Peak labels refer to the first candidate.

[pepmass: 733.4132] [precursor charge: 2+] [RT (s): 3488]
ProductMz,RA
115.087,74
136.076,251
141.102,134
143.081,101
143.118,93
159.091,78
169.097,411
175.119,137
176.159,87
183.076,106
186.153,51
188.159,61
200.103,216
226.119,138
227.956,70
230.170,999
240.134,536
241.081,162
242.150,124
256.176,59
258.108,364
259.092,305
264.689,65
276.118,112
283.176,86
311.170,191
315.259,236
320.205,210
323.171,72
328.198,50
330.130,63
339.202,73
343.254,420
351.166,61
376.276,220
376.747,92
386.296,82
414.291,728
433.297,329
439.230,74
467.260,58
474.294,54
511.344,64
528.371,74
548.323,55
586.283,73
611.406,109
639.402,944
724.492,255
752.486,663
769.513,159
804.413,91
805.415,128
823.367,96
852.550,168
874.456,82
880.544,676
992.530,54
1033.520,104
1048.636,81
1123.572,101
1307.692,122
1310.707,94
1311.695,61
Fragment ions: 276.118 y2, 586.283 y6, 1123.572 y11, 343.254 b1, 414.291 b2, 511.344 b3, 639.402 b4, 752.486 b5, 880.544 b6, 1048.636 b8, 258.108 y2-H2O, 259.092 y2-NH3, 330.130 y3-NH3, 315.259 a1, 386.296 a2, 611.406 a4, 724.492 a5, 852.550 a6, 115.087 internal AA-CO, 141.102 internal AP-CO, 143.081 internal AA, 169.097 internal AP, 200.103 internal AQ, 226.119 internal PQ, 240.134 internal PAA, 242.150 internal QL, 311.170 internal PAAA, 339.202 internal PQL, 439.230 internal PAAAQ, 467.260 internal PQLQ, 230.170 cleaved tag
Peptide: (+229.16)-LAPQLQPAAAQE, confident
Modifications: a TMT 6/10/11-plex tag on the N-terminus
Chemical formula: C62[13C]4H109N16[15N]O20
Error: -1.4 ppm
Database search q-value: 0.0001
Protein: Krueppel homolog 2 (Kr-h2, Q9V447)
Protein positions: 265-276
Order taken from the database: P7-A8, Q11-E12

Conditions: This one is from Drosophila melanogaster. Sample conditions: material: embryos; time: 18-24 h after egg laying; extract: anti-HA immunoprecipitation; mixed conditions: BRWD3-HA IP and Oregon-R control IP, 3 replicates each. Proteins were proteolysed with trypsin. Instrument and fragmentation method: Orbitrap Fusion, HCD.